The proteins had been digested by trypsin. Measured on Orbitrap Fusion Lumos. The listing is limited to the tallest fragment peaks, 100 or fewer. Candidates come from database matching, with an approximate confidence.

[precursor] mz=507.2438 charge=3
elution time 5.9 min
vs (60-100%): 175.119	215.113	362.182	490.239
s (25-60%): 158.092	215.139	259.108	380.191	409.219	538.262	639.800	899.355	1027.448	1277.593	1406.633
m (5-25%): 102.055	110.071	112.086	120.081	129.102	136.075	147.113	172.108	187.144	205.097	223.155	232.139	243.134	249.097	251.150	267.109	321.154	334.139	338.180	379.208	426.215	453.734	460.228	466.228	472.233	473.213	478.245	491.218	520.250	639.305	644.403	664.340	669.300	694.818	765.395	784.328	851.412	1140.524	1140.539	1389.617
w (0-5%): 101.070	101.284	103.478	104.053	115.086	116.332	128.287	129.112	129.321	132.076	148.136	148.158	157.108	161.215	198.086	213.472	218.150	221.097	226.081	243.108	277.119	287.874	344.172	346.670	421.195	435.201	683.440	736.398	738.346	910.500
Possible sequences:
- IEHLKDDMEAYR (prob. 0.99)
Monoisotopic mass: 1518.7137 Da
Precursor mass error: -2.7 ppm
Matched intensity: 61%
Backbone bonds with an ion: 11 of 11
Precursor neutral mass: 1518.710 Da
Fragment matches: y1 at 175.119, y2 at 338.180, y3 at 409.219, y4 at 538.262, y5 at 669.300, y6 at 784.328, y7 at 899.355, y8 at 1027.448, y9 at 1140.539, y10 at 1277.593, y10++ at 639.305, y11 at 1406.633, b2 at 243.134, b3 at 380.191, b6 at 736.398, b7++ at 426.215, y1-H2O at 157.108, y1-NH3 at 158.092, y2-NH3 at 321.154, y4-H2O at 520.250, y11-NH3 at 1389.617, y11-H2O++ at 694.818, b3-H2O at 362.182, a2 at 215.139, internal HL-CO at 223.155, internal EH-H2O at 249.097, internal HL at 251.150, internal EH at 267.109, imm(E) at 102.055, imm(M) at 104.053, imm(H) at 110.071, imm(R-NH3) at 112.086, imm(R) at 129.112, imm(Y) at 136.075